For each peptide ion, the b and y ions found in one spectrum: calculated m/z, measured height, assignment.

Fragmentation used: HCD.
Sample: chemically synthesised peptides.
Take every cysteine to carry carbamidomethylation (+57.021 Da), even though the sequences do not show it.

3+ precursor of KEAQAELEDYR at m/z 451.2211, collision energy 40
169.59,1 y2^2
175.12,218 y1
227.11,2 y3^2
229.12,20 b4^2
258.14,42 b2
264.64,2 b5^2
329.18,86 b3
338.18,1000 y2
348.17,9 y5^2
448.21,1 y7^2
453.21,129 y3
457.24,59 b4
528.28,67 b5
582.25,133 y4
657.32,41 b6
695.34,96 y5
770.40,3 b7
824.38,12 y6
895.42,3 y7

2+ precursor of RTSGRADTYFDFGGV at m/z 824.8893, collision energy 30
118.09,18 y1
175.11,22 y2
232.13,20 y3
372.69,190 b7^2
379.20,23 y4
423.21,33 b8^2
504.75,26 b9^2
558.31,22 b5
578.28,28 b10^2
629.35,18 b6
635.79,1000 b11^2
641.29,19 y6
709.33,35 b12^2
737.84,36 b13^2
744.37,105 b7
766.35,43 b14^2
804.36,14 y7
905.40,36 y8

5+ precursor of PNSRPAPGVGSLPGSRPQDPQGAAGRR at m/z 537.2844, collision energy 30
175.12,26 y1
212.10,45 b2
228.12,6 b4^2
230.14,4 y4^2
276.65,7 b5^2
294.17,4 y6^2
312.17,59 b6^2
360.69,24 b7^2
389.20,128 b8^2
406.73,887 y8^2
438.74,109 b9^2
455.24,18 b4
459.28,8 y4
465.91,9 y13^3
467.25,78 b10^2
484.92,36 y14^3
510.76,141 b11^2
517.27,1000 y15^3
552.29,7 b5
554.96,72 y16^3
567.31,65 b12^2
576.80,20 y11^2
583.97,107 y17^3
587.34,19 y6
602.98,522 y18^3
623.33,110 b6
624.32,84 b19^3
636.00,49 y19^3
655.01,103 y20^3
687.36,38 y21^3
775.40,69 y15^2
777.40,123 b8
812.45,11 y8
876.47,37 b9
933.49,10 b10
1020.52,34 b11
1133.61,20 b12

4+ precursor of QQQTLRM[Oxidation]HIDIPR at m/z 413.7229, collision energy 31
175.12,248 y1
257.12,16 b2
272.17,367 y2
307.19,74 y5^2
375.72,50 y6^2
378.21,16 b6^2
385.26,551 y3
389.55,46 y9^3
423.24,174 y10^3
449.23,22 y7^2
465.92,49 y11^3
500.28,1000 y4
527.28,19 y8^2
576.80,42 b9^2
613.37,227 y5
634.35,64 y10^2

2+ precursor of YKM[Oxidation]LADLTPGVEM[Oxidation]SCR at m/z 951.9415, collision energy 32
175.12,58 y1
292.17,204 b2
422.18,17 y3
439.20,75 b3
476.20,20 y8^2
552.29,36 b4
569.22,28 y4
623.32,55 b5
698.26,38 y5
738.35,66 b6
797.33,17 y6
851.43,41 b7
854.35,41 y7
870.41,55 y15^2
951.40,1000 y8
1052.45,209 y9
1165.53,144 y10
1280.56,174 y11
1351.60,135 y12
1464.68,74 y13